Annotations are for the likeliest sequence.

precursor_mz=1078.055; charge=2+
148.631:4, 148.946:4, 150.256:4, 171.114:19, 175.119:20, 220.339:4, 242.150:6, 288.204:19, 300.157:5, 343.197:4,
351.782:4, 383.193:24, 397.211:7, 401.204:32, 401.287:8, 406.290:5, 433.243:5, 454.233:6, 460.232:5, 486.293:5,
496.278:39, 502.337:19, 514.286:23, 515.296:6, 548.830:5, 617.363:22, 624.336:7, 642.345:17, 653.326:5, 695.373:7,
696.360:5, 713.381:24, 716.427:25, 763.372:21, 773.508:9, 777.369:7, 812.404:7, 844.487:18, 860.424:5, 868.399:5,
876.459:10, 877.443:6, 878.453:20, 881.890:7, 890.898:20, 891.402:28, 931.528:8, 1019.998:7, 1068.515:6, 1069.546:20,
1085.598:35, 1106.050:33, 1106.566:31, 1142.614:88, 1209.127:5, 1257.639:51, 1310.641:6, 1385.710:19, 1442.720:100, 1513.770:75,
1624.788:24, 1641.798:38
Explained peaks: y1 +R = 175.119 | y2 +L = 288.204 | y3 +L = 401.287 | y4 +T = 502.337 | y5 +D = 617.363 | y6 +V = 716.427 | y7 +Q = 844.487 | y8 +S = 931.528 | y10 +PG = 1085.598 | y11 +G = 1142.614 | y12 +D = 1257.639 | y13 +Q = 1385.710 | y14 +G = 1442.720 | y15 +A = 1513.770 | y16 +Q = 1641.798 | b2 +AV = 171.114 | b3 +E = 300.157 | b4 +T = 401.204 | b5 +L = 514.286 | b6 +Q = 642.345 | b7 +A = 713.381 | y16-17 = 1624.788 | y16-18^2+ = 812.404 | b4-18 = 383.193 | b5-18 = 496.278 | b6-18 = 624.336 | b7-18 = 695.373 | b7-17 = 696.360 | a5 = 486.293 | p-17^2+ = 1069.546 | internal-LQ = 242.150 | internal-TLQ = 343.197
Possible sequences: {"AVETLQAGQDGPGSQVDTLLR": "very strong, 99%"}
Modifications: none
Molecular formula: C90H151N27O34
Theoretical neutral mass: 2154.0917 Da
Species: Homo sapiens
Observed mass: 2154.095 Da

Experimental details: Origin (species): Homo sapiens. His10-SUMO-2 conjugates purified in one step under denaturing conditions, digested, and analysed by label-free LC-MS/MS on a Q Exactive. The digestion used trypsin. Fragmentation used: HCD.